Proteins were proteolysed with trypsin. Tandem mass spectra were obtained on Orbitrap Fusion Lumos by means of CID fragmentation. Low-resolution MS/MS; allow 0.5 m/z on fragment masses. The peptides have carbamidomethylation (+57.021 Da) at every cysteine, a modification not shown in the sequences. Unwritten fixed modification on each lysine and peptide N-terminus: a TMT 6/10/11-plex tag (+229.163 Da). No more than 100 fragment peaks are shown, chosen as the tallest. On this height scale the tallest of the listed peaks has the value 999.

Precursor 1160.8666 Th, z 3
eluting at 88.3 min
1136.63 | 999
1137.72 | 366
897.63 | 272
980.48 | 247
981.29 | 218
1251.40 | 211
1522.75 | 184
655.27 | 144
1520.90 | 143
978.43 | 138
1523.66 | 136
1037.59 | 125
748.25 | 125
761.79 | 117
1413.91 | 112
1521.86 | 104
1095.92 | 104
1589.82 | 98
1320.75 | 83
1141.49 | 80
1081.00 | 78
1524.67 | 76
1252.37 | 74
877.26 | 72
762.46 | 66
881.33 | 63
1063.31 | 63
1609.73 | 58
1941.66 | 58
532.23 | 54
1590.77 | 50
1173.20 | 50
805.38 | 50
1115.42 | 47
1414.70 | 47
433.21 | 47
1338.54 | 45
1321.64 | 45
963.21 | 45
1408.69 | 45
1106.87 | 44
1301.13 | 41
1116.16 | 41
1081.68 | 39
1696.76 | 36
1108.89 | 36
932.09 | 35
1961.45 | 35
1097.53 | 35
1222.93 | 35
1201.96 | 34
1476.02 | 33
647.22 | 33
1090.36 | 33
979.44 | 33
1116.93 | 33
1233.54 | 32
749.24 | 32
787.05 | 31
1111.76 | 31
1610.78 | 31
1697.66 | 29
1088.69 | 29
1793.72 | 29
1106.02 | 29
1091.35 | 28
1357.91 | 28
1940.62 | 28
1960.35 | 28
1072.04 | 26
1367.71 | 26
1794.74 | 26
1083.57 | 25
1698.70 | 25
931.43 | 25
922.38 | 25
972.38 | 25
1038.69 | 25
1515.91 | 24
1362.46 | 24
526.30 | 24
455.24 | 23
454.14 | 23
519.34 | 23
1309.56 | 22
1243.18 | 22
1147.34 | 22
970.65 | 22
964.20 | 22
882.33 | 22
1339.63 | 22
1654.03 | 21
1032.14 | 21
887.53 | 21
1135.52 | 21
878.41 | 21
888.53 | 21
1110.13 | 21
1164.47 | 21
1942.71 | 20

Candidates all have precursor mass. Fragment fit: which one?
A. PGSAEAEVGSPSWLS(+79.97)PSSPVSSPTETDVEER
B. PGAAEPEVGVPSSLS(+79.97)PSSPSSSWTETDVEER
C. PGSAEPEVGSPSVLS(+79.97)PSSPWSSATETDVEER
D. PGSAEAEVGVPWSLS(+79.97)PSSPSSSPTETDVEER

Option B. The number of matched b and y ions is 8 for A, 32 for B, 9 for C and 9 for D.

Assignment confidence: fairly confident, 90%
Other contenders: PGAAEPEVGVPSS(+79.97)LSPSSPSSSWTETDVEER [doubtful, 5%]
Fragment annotation, taking the likeliest candidate: 433.21 y3; 455.24 b3; 526.30 b4; 532.23 y4; 647.22 y5; 655.27 b5; 748.25 y6; 749.24 y6 isotope; 761.79 y13 2+; 877.26 y7; 878.41 y7 isotope; 881.33 b7; 882.33 b7 isotope; 887.53 b17-H3PO4 2+; 897.63 y16 2+; 932.09 y17-H3PO4 2+; 978.43 y8; 980.48 b8; 1032.14 y19-H3PO4 2+; 1037.59 b9 or y18 2+; 1081.00 y19 2+; 1136.63 b10; 1137.72 b10 isotope; 1164.47 y9; 1173.20 y21 2+; 1251.40 y10 or y23 2+; 1320.75 b12; 1338.54 y11; 1339.63 y11 isotope; 1413.91 y26 2+; 1520.90 b14; 1521.86 b14 isotope; 1522.75 y13; 1523.66 y13 isotope; 1609.73 y14; 1610.78 y14 isotope; 1696.76 y15; 1697.66 y15 isotope; 1793.72 y16; 1794.74 y16 isotope